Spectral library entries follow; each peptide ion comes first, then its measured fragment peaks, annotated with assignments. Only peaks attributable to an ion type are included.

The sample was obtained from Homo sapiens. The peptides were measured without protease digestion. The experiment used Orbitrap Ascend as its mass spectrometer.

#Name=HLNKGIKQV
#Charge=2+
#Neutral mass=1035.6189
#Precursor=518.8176
110.071 <0.07> "H immonium"
223.156 <0.06> "a2"
228.135 <0.05> "y2-H2O"
229.119 <0.04> "y2-NH3"
246.145 <0.03> "y2"
251.150 <0.09> "b2"
347.183 <0.01> "b3-H2O"
374.240 <0.03> "y3"
413.251 <0.01> "int. LNKG"
451.769 <0.01> "b8-NH3^2+"
493.288 <0.01> "b4"
509.812 <0.03> "precursor-H2O^2+"
550.312 <0.01> "b5"
635.400 <0.02> "a6"
663.394 <0.07> "b6"
672.442 <0.01> "y6"
769.460 <0.02> "y7-NH3"
786.484 <0.09> "y7"
791.491 <0.13> "b7"
899.568 <0.07> "y8"
901.537 <0.11> "b8-H2O"
919.548 <0.20> "b8"
1036.626 <1.00> "precursor"
Confidence: 99%

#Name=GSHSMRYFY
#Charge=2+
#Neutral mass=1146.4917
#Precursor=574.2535
110.071 <0.25> "H immonium"
120.081 <0.27> "F immonium"
136.076 <0.17> "Y immonium"
182.081 <0.14> "y1"
225.098 <0.06> "int. SH"
264.109 <0.05> "b3-H2O"
282.119 <0.08> "b3"
329.151 <0.07> "y2"
401.171 <0.06> "b7-H2O^2+"
483.717 <0.07> "b8^2+"
779.357 <0.25> "y5"
866.387 <1.00> "y6"
966.423 <0.12> "b8"
985.437 <0.44> "y7-H2O"
1003.445 <0.83> "y7"
Confidence: 99%

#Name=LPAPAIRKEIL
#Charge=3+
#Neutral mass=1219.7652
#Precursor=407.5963
245.186 <0.03> "y2"
461.795 <0.02> "y8-NH3^2+"
566.380 <0.02> "int. PAIRK"
658.422 <0.02> "y5"
695.421 <0.06> "int. PAIRKE"
771.509 <0.04> "y6"
842.547 <0.10> "y7"
939.599 <1.00> "y8"
1010.638 <0.27> "y9"
1107.690 <0.28> "y10"
Confidence: 99%